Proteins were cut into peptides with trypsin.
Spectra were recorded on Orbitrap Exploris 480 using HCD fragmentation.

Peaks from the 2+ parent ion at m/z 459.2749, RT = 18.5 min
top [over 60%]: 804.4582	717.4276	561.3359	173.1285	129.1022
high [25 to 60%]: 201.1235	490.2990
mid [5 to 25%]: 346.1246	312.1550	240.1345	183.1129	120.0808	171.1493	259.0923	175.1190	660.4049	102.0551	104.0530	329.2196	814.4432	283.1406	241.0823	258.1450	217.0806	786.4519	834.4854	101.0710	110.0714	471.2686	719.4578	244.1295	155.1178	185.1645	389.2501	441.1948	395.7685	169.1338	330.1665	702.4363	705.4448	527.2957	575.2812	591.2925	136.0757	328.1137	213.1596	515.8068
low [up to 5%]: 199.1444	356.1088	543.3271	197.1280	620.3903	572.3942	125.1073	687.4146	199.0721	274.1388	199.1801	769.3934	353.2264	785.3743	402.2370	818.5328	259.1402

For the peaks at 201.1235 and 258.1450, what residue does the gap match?
Here the gap is 57.0215, a match for glycine (G) with its residue mass of 57.0215.

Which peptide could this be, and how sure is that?
LSGVATLTR, probability 99%

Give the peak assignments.
y8 (804.4582), y7 (717.4276), y5 (561.3359), a2 (173.1285), b2 (201.1235), y4 (490.2990), b3-H2O (240.1345), b2-H2O (183.1129), y1 (175.1190), y6 (660.4049), b3 (258.1450), y8-H2O (786.4519), SGV internal (244.1295), y3 (389.2501), y5-H2O (543.3271), y2-NH3 (259.1402)

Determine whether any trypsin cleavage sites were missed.
Zero missed sites.

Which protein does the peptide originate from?
Probable nicotinate-nucleotide pyrophosphorylase [carboxylating] (Amuc_1263, B2URK3), residues 110 to 118.

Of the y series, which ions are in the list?
y1, y3, y4, y5, y6, y7 and y8.